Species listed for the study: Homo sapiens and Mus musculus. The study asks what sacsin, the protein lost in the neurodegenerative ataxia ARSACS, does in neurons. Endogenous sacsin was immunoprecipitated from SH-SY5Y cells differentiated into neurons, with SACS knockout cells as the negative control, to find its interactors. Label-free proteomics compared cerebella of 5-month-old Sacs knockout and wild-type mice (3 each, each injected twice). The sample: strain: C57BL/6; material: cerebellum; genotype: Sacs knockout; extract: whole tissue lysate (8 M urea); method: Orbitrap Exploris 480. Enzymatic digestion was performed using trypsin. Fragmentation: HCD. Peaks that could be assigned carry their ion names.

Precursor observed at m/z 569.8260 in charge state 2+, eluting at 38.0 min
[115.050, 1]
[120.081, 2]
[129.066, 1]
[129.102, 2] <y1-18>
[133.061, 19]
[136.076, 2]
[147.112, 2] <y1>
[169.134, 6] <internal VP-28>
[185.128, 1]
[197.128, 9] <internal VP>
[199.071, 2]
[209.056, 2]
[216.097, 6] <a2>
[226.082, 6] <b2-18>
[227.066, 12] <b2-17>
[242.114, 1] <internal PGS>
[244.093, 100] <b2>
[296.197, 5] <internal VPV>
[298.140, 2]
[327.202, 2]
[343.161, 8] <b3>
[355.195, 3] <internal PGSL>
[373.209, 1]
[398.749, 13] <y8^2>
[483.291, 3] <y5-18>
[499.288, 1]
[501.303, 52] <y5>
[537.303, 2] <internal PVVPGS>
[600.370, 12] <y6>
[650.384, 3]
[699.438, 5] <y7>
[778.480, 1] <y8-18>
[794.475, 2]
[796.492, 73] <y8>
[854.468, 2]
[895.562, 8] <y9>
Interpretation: DQVPVVPGSLK (almost certain)
Chemical formula: C51H87N13O16; Monoisotopic mass: 1137.6394 Da; Share of listed intensity explained: 88%; Species: Mus musculus; Observed mass: 1137.637 Da